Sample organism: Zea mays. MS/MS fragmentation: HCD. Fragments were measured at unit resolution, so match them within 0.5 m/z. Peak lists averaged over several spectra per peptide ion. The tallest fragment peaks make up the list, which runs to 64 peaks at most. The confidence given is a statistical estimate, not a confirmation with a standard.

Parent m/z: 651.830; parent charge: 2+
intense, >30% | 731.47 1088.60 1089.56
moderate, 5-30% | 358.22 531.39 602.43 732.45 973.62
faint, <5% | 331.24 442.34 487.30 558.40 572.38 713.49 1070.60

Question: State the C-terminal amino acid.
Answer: R (arginine).

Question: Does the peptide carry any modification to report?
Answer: Nope.

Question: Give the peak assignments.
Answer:
b4-NH3: 442.34
y8++: 487.30
y4: 531.39
b5: 572.38
y5: 602.43
y6-H2O: 713.49
y6: 731.47
y6 iso1: 732.45
y8: 973.62
y9-H2O: 1070.60
y9: 1088.60
y9 iso1: 1089.56

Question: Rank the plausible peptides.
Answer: TIDEIEAQLDR
Match confidence: 99%

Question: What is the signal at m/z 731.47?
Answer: m/z 731.47 is labelled y6, which refers to the last 6 residues (EAQLDR), charge 1+.

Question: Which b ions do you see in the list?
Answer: b5.